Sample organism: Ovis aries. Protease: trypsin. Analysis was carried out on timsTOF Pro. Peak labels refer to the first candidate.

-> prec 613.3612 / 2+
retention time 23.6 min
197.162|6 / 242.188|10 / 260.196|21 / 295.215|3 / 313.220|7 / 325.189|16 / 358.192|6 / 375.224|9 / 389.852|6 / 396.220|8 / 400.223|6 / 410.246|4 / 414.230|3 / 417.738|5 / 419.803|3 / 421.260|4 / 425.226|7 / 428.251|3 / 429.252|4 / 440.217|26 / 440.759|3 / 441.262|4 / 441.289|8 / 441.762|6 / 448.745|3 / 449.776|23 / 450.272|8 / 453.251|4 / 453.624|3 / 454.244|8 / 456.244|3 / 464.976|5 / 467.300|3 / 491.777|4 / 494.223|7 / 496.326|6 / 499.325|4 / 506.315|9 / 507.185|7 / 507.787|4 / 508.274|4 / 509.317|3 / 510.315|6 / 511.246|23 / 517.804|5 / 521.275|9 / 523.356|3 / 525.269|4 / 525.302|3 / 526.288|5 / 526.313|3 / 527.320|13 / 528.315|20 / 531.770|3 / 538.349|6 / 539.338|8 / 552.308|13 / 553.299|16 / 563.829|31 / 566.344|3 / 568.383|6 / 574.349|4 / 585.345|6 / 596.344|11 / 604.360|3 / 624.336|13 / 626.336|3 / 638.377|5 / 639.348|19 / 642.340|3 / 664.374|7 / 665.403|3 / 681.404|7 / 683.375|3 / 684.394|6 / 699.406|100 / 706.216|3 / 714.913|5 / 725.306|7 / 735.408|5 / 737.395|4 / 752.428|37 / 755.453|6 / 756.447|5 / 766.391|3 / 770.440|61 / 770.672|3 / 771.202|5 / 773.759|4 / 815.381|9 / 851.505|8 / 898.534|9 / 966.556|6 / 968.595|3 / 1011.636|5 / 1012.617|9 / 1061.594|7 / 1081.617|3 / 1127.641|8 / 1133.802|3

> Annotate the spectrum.
- y6, 699.406
- y7, 770.440
- b7, 752.428
- y10(2+), 563.829
- internal PQVD, 440.217
- y8(2+), 449.776
- y2, 260.196
- internal PQVDI, 553.299
- internal PQV, 325.189
- b5, 527.320
- y2-18, 242.188
- y3, 375.224
- y9(2+), 506.315
- y8, 898.534
- b8, 851.505
- b10-18, 1061.594
- y6-18, 681.404
- y3-17, 358.192
- y9, 1011.636
- b7-17, 735.408
- b8-17(2+), 417.738
- a5, 499.325
- y8-17(2+), 441.262
- b5-18, 509.317
- parent-18(2+), 604.360
- internal DIKA, 428.251
- y8-18(2+), 440.759
- internal QVDI, 456.244

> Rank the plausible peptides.
  VDIKAPQVDIK (0.99)

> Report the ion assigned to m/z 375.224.
The identity of the m/z 375.224 peak is y3: the last 3 residues (DIK), charge 1+.

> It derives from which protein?
PDZ domain-containing protein (JEQ12_008109, A0A835ZS56), residues 691 to 701.

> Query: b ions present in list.
b5, b7 and b8.